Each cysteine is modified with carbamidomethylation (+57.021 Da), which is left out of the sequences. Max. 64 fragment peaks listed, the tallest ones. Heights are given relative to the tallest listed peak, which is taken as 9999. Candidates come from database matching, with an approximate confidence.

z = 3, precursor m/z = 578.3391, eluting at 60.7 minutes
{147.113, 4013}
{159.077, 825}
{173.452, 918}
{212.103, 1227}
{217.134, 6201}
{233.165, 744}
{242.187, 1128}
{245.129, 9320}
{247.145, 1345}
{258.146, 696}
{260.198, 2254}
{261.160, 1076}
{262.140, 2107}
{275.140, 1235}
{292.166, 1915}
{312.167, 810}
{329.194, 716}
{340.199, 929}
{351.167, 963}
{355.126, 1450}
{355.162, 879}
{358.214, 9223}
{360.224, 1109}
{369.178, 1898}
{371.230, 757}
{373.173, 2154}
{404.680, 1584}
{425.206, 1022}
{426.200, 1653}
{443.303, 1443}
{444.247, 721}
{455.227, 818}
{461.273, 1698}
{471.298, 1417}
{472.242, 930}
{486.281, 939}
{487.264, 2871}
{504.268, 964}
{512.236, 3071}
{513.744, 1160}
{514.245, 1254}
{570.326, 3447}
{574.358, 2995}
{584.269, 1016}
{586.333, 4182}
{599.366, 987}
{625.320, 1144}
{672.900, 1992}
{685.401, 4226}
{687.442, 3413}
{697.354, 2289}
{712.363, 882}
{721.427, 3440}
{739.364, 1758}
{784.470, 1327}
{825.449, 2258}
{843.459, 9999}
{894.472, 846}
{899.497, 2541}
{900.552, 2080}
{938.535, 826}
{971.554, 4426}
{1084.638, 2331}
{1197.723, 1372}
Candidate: YKPFLIKPNKDELK
Conf.: firm, 99%
Mods: none
Share of listed intensity explained: 39%
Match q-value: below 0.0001
Protein: 1-phosphofructokinase (pfkB, D5RB97)
Residues: 178-191
Neutral mass: 1731.995 Da
Annotated peaks: 147.113: y1, 242.187: y2-H2O, 260.198: y2, 275.140: b2-NH3, 292.166: b2, 340.199: internal KPN, 358.214: internal PFL, 371.230: y3-H2O, 455.227: internal PNKD, 471.298: internal PFLI, 486.281: y8++, 504.268: y4, 584.269: internal PNKDE, 599.366: y10++, 697.354: internal PNKDEL, 721.427: y12++, 825.449: y7-H2O, 843.459: y7, 971.554: y8, 1084.638: y9, 1197.723: y10
Likely also present: TGVDVVVGTPGR, charge 2, m/z 578.82; its peaks: 159.077: b2, 258.146: b3, 329.194: y3, 373.173: b4, 472.242: b5, 487.264: y5, 586.333: y6, 685.401: y7, 784.470: y8, 899.497: y9

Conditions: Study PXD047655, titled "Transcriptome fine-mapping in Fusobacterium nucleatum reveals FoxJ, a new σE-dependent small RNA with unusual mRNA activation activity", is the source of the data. The material is from Fusobacterium nucleatum subsp. nucleatum ATCC 23726. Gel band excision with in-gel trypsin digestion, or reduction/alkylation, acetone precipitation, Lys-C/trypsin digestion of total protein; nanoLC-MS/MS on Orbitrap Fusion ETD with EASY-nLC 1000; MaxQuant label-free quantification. The sample: strain: ATCC 23726; material: cells; genome: NZ_CP028109.1. Protease for the digest: trypsin. Run on Orbitrap Fusion, fragmented with HCD.